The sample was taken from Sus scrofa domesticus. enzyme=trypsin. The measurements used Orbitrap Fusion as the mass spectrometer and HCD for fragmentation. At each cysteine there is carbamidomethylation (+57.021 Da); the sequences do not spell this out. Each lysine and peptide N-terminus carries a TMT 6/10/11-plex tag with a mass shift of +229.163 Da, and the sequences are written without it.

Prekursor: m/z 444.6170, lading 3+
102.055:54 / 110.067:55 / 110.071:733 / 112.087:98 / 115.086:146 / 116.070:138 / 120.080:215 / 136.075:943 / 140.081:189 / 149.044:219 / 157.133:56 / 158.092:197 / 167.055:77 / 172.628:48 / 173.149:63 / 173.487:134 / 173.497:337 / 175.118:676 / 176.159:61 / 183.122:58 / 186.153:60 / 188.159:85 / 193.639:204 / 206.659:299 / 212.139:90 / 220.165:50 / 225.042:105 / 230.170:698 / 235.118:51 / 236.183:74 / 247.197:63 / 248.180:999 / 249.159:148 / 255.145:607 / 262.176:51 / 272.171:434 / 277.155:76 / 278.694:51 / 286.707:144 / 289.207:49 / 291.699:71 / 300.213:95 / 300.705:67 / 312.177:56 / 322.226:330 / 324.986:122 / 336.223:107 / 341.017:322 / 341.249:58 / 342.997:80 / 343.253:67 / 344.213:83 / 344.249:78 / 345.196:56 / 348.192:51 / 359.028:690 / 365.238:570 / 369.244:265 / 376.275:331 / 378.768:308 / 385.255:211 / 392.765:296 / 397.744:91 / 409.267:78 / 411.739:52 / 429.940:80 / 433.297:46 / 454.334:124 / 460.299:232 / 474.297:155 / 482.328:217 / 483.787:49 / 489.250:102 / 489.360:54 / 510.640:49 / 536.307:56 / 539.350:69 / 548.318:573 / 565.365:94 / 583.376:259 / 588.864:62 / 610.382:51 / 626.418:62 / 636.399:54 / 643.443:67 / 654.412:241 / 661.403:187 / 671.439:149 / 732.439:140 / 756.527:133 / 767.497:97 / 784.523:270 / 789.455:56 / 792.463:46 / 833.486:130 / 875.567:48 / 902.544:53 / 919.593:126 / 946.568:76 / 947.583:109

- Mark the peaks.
  y1 175.118, y2 272.171, y3 385.255, y4 548.318, y5 661.403, y6 732.439, y7 833.486, y8 946.568, b1++ 193.639, b3++ 300.705, b4 671.439, b4++ 336.223, b5 784.523, b5++ 392.765, b6 947.583, b6++ 474.297, y1-NH3 158.092, y2-NH3 255.145, b2-NH3 482.328, b3-NH3 583.376, b3-H2O++ 291.699, b4-NH3 654.412, b5-NH3 767.497, a4 643.443, a5 756.527, a6 919.593, int(ALY) 348.192, imm R-NH3 112.087, imm Y 136.075, cleaved tag 230.170

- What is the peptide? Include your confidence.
  - RITALYLPR, probability 99%

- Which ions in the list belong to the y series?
  y1, y2, y3, y4, y5, y6, y7 and y8.

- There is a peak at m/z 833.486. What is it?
  The peak at m/z 833.486 is y7: the last 7 residues (TALYLPR), charge 1+.

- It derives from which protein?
  Serpin A3-8 (LOC100153899, A0A8D1GJ40), residues 359 to 367; it is shared, with other genes numbering 1.

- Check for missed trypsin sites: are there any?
  1 found, after R1.